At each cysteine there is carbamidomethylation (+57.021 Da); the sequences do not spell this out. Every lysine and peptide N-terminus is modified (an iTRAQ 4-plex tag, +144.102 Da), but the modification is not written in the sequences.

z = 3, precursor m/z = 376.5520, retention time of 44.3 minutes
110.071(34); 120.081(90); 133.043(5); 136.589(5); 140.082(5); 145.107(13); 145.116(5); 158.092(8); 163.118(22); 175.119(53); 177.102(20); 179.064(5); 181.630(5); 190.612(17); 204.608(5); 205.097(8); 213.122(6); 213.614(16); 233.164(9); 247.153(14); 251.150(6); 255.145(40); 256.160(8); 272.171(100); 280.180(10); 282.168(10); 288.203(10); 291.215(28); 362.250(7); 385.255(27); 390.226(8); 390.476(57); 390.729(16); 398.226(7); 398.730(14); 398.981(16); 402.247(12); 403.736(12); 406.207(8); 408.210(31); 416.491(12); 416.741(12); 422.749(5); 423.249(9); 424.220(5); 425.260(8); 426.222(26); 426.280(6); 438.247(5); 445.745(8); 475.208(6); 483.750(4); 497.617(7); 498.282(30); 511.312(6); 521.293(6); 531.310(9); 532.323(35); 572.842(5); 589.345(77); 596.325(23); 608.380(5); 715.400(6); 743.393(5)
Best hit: HGSLGFLPR
Posterior probability: 0.99
Modifications: only the fixed ones; Monoisotopic mass: 1126.6369 Da; Bonds covered: 7 of 8; From protein: Large ribosomal subunit protein uL3 (RPL3, P39023); Residues: 11-19; Measured neutral mass: 1126.634 Da; Residues whose order the peaks leave open: G2-S3
What each peak is:
110.071(34) [imm H]; 120.081(90) [imm F]; 133.043(5) [?]; 136.589(5) [y2++]; 140.082(5) [?]; 145.107(13) [intact tag]; 145.116(5) [?]; 158.092(8) [y1-NH3]; 163.118(22) [?]; 175.119(53) [y1]; 177.102(20) [int GF-CO]; 179.064(5) [?]; 181.630(5) [?]; 190.612(17) [?]; 204.608(5) [b3-H2O++]; 205.097(8) [int GF]; 213.122(6) [?]; 213.614(16) [b3++]; 233.164(9) [?]; 247.153(14) [?]; 251.150(6) [?]; 255.145(40) [y2-NH3]; 256.160(8) [?]; 272.171(100) [y2]; 280.180(10) [?]; 282.168(10) [b1]; 288.203(10) [?]; 291.215(28) [?]; 362.250(7) [?]; 385.255(27) [y3]; 390.226(8) [?]; 390.476(57) [?]; 390.729(16) [?]; 398.226(7) [a3]; 398.730(14) [?]; 398.981(16) [?]; 402.247(12) [?]; 403.736(12) [?]; 406.207(8) [?]; 408.210(31) [b3-H2O]; 416.491(12) [?]; 416.741(12) [?]; 422.749(5) [?]; 423.249(9) [?]; 424.220(5) [?]; 425.260(8) [?]; 426.222(26) [b3]; 426.280(6) [?]; 438.247(5) [?]; 445.745(8) [?]; 475.208(6) [?]; 483.750(4) [?]; 497.617(7) [?]; 498.282(30) [?]; 511.312(6) [?]; 521.293(6) [b4-H2O]; 531.310(9) [?]; 532.323(35) [y4]; 572.842(5) [?]; 589.345(77) [y5]; 596.325(23) [b5]; 608.380(5) [?]; 715.400(6) [a6]; 743.393(5) [b6]

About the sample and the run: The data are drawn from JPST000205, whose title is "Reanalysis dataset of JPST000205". Organism: Homo sapiens. Conditions of this sample: strain: HCT116; material: cells; health: colorectal cancer; itraq mix: metastatic clone (116, 117) vs non-metastatic parent clone (114, 115). Cleavage enzyme: trypsin. The instrument in this experiment was LTQ Orbitrap Velos.